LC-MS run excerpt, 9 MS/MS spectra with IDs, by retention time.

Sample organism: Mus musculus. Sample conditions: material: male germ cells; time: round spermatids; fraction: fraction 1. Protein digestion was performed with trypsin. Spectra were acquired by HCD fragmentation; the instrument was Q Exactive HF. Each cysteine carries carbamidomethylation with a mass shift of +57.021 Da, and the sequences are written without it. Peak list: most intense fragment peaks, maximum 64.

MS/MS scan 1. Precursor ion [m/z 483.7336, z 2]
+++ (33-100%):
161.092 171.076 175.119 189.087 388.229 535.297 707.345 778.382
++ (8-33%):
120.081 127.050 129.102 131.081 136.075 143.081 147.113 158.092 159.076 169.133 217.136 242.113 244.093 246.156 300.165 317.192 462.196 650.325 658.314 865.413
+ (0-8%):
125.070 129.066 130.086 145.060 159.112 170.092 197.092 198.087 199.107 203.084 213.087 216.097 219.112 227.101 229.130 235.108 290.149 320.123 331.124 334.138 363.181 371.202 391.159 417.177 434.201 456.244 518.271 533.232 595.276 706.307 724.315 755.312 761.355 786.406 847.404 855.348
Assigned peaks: y8+ (778.382), y7+ (707.345), y5+ (535.297), a2+ (161.092), b2-H2O+ (171.076), y1+ (175.119), b2+ (189.087), y4+ (388.229), AA internal (143.081), y6+ (650.325), y9+ (865.413), immonium F (120.081), b3-H2O+ (242.113), SA-CO internal (131.081), y3+ (317.192), y2+ (246.156), SA internal (159.076), AGD internal (244.093), y1-NH3+ (158.092), y3-NH3+ (300.165), y2-NH3+ (229.130), SAG-H2O internal (198.087), AG internal (129.066), GDF internal (320.123), AGDF internal (391.159), y4-NH3+ (371.202), FA internal (219.112), y9-H2O+ (847.404), y5-NH3+ (518.271), FAA internal (290.149), SAG internal (216.097), SAGD internal (331.124), y8-NH3+ (761.355), DFA internal (334.138)
Plausible peptides:
  TSAGDFAAAR (99%)
Formula: C40H63N13O15
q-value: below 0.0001

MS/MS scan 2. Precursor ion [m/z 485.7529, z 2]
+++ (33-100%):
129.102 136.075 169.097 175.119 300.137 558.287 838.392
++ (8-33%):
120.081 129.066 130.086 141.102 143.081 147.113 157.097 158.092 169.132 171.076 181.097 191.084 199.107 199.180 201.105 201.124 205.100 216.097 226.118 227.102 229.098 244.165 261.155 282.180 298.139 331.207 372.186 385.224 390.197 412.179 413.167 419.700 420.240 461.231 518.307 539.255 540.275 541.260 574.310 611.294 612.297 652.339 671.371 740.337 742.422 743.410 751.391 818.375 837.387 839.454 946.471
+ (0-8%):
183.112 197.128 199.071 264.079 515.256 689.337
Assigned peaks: y5+ (558.287), y1-H2O+ (129.102), b3+ (300.137), y2+ (261.155), PAL internal (282.180), y6+ (671.371), y1+ (147.113), y8+ (839.454), PAE internal (298.139), y1-NH3+ (130.086), PAEN internal (412.179), y5-NH3+ (541.260), y4+ (461.231), y5-H2O+ (540.275), a2+ (201.105), y3-H2O+ (372.186), b2+ (229.098), y3+ (390.197)
Plausible peptides:
  MPALPAENK (99%)
Formula: C42H71N11O13S
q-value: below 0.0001

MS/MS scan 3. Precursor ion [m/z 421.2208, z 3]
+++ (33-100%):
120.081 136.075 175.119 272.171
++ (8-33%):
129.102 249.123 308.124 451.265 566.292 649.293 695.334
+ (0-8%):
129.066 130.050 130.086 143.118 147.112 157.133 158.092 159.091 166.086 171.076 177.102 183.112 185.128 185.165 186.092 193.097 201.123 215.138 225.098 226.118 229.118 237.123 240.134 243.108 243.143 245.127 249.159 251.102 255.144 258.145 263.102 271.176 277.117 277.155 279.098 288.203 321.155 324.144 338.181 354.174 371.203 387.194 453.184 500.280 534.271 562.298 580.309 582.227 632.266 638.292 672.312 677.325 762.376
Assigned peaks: immonium Y (136.075), y2+ (272.171), y1+ (175.119), b5+ (649.293), DI-CO internal (201.123), y1-NH3+ (158.092), YD-CO internal (251.102), y2-NH3+ (255.144), b3+ (371.203), YD internal (279.098), b2+ (243.143), NQ internal (243.108), y4+ (500.280), b3-H2O++ (177.102), b2-NH3+ (226.118), DI internal (229.118), y3+ (387.194), b5-NH3+ (632.266), b4+ (534.271), b3-NH3+ (354.174), b6+ (762.376)
Plausible peptides:
  KNQYDILDPR (99%)
Formula: C55H88N16O18
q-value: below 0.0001
Apparently also in the isolation window: WHEEVEIYR (3+, m/z 420.87): b2+ (324.144), y2+ (338.181), y3+ (451.265), b3+ (453.184), y4+ (580.309), b4+ (582.227)

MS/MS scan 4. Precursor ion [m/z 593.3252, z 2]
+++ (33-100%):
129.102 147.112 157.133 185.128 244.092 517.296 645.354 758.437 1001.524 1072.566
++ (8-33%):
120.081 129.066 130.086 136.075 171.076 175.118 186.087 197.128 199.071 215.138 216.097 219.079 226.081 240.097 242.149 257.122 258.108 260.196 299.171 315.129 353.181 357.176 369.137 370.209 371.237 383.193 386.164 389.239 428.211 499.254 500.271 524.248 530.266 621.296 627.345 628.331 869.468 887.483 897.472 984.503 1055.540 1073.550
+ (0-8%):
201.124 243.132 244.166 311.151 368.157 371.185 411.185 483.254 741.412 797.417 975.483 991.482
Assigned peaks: a2+ (157.133), y8+ (1001.524), y6+ (758.437), b2+ (185.128), y1-H2O+ (129.102), NE internal (244.092), y5+ (645.354), y1+ (147.112), y9+ (1072.566), y4+ (517.296), y5-NH3+ (628.331), y2+ (260.196), y7+ (887.483), NE-CO internal (216.097), NEL internal (357.176), y1-NH3+ (130.086), b3+ (299.171), y4-NH3+ (500.271), QE-H2O internal (240.097), y5-H2O+ (627.345), QE internal (258.108), b4+ (428.211), AN internal (186.087), NE-H2O internal (226.081), y8-NH3+ (984.503), y3+ (389.239), ANE internal (315.129), ELQQ internal (499.254), QQE internal (386.164), y9-NH3+ (1055.540), LQ internal (242.149), QQ internal (257.122), EL-CO internal (215.138), y7-H2O+ (869.468), LQQ internal (370.209), QQE-H2O internal (368.157), b4-NH3+ (411.185), y6-NH3+ (741.412), EL internal (243.132), b7+ (797.417)
Plausible peptides:
  LANELQQELK (99%)
Formula: C51H88N14O18
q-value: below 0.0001

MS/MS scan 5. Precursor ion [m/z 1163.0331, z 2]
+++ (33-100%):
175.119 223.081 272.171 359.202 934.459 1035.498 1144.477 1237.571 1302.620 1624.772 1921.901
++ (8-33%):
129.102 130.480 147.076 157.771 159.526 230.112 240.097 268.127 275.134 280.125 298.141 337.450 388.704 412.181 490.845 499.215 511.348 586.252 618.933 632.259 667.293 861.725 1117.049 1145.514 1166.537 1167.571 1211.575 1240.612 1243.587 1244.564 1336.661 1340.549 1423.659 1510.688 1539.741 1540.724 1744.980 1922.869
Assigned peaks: y11+ (1237.571), y8+ (934.459), y2+ (272.171), y3+ (359.202), y18+ (1921.901), y9+ (1035.498), y1+ (175.119), y15+ (1624.772), y10+ (1166.537), PAENS internal (499.215), TQ internal (230.112), PAE internal (298.141), PAEN internal (412.181), y12+ (1336.661), a2+ (147.076)
Plausible peptides:
  SSTQPAENSSVAMTPTYVDSPR (90%)
Formula: C96H153N27O38S
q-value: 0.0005

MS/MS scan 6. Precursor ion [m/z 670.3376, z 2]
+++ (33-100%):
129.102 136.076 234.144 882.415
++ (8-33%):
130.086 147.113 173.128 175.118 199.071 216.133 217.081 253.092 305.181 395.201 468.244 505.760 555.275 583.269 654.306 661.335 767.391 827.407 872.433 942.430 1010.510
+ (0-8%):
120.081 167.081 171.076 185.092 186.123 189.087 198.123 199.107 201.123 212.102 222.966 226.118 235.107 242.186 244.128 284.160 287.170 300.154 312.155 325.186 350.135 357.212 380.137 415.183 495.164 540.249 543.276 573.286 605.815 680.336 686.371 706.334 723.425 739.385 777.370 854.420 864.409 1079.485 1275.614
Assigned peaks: y1-H2O+ (129.102), y2+ (234.144), y8+ (882.415), immonium Y (136.076), y1+ (147.113), y4+ (468.244), y9+ (1010.510), b2+ (217.081), y3+ (305.181), b2-H2O+ (199.071), y1-NH3+ (130.086), y7+ (767.391), y9++ (505.760), y6+ (654.306), b5-H2O+ (555.275), SI-CO internal (173.128), y2-H2O+ (216.133), precursor-H2O++ (661.335), b8+ (872.433), y5+ (583.269), b3-H2O+ (312.155), b8-H2O+ (854.420), a2+ (189.087), SI internal (201.123), b5+ (573.286), IK internal (242.186), KD internal (244.128), YA internal (235.107), y8-H2O+ (864.409), DLAD internal (415.183), ADY internal (350.135), y3-H2O+ (287.170), DLA internal (300.154), y11++ (605.815), IKD internal (357.212), b6+ (686.371)
Plausible peptides:
  ESIKDLADYASK (99%)
Formula: C58H94N14O22
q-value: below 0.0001
Apparently also in the isolation window: EMHDFGLDGYR (2+, m/z 670.29): y1+ (175.118), y3+ (395.201), y6+ (680.336), y7+ (827.407), y8+ (942.430), y9+ (1079.485)

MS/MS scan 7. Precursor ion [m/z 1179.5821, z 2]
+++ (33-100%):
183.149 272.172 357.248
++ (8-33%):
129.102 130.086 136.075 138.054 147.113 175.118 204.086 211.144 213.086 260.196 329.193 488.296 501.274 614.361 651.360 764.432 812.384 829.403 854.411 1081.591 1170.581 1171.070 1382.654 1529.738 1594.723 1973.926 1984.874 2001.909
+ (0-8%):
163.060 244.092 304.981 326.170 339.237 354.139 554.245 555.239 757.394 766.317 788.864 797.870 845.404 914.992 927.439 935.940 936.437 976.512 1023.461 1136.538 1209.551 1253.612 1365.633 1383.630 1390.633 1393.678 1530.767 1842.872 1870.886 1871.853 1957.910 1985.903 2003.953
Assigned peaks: y3+ (357.248), PI-CO internal (183.149), y1+ (147.113), precursor-NH3++ (1171.070), y4+ (488.296), b17+ (2001.909), PI internal (211.144), b7+ (829.403), a17+ (1973.926), b12+ (1382.654), b14+ (1594.723), y1-H2O+ (129.102), y1-NH3+ (130.086), immonium Y (136.075), y6+ (764.432), y2+ (260.196), b17-NH3+ (1984.874), b2-NH3+ (213.086), b7-NH3+ (812.384), y13+ (1529.738), precursor-H2O++ (1170.581), b15++ (854.411), y5+ (651.360), b16-NH3++ (927.439), b14-H2O++ (788.864), b5-NH3+ (555.239), b16++ isotope (936.437), b12-NH3+ (1365.633), PDI internal (326.170), b16+ (1870.886), PPTEE internal (554.245), b14++ (797.870), b15-H2O++ (845.404), a16+ (1842.872), b16++ (935.940), b11+ (1253.612), y3-H2O+ (339.237), EN internal (244.092), y8+ (976.512)
Plausible peptides:
  QTENVTRPPTEEPDIYMPIK (90%)
Formula: C103H164N26O35S
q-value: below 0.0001

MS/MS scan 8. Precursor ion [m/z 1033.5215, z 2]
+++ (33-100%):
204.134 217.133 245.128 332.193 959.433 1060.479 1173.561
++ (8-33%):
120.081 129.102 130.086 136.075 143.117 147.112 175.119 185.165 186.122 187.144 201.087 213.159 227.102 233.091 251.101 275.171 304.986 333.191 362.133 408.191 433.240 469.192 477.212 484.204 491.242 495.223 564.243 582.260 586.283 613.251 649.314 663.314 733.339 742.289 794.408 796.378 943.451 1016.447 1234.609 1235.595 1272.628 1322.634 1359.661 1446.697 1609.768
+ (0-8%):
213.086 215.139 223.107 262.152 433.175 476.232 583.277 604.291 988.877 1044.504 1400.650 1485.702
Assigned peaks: y8+ (959.433), y10+ (1173.561), y9+ (1060.479), y1-H2O+ (129.102), PFY internal (408.191), immonium Y (136.075), y13+ (1446.697), y1+ (147.112), immonium F (120.081), PFYS internal (495.223), y14+ (1609.768), y12+ (1359.661), y11+ (1272.628), y14-H2O++ (796.378), y1-NH3+ (130.086), PEEQEE internal (742.289), a2+ (185.165), y5-H2O+ (586.283), y6+ (733.339), b7+ (794.408), b2+ (213.159), PEEQ internal (484.204), y5+ (604.291), y4+ (476.232)
Plausible peptides:
  VLPFYSSVLTPEEQEEAK (90%)
Formula: C94H144N20O32
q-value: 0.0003

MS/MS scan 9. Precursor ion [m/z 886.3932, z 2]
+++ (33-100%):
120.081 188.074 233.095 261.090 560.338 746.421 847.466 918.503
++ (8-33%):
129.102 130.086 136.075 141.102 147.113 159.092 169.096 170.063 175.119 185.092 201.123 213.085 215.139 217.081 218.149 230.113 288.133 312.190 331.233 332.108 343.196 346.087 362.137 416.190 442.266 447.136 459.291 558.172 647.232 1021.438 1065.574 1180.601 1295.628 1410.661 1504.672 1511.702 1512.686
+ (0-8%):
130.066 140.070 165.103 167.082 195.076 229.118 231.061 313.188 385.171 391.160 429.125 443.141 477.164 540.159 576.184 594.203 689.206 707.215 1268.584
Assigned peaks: a2+ (233.095), b2+ (261.090), y8+ (918.503), y7+ (847.466), y5+ (560.338), y6+ (746.421), immonium F (120.081), y1-H2O+ (129.102), y2+ (218.149), y9+ (1065.574), y1+ (147.113), y3+ (331.233), TDDD internal (447.136), TD internal (217.081), y13+ (1511.702), y11+ (1295.628), y10+ (1180.601), y4+ (459.291), b3+ (362.137), y12+ (1410.661), y1-NH3+ (130.086), TQ internal (230.113), y4-NH3+ (442.266), DDD internal (346.087), TDD internal (332.108), immonium W (159.092), y2-NH3+ (201.123), TW internal (288.133), TQL internal (343.196), WTQ internal (416.190), DD internal (231.061), b6+ (707.215), QLA internal (313.188), b6-H2O+ (689.206), b4+ (477.164)
Plausible peptides:
  METDDDFATWTQLAK (99%)
Formula: C77H114N18O28S
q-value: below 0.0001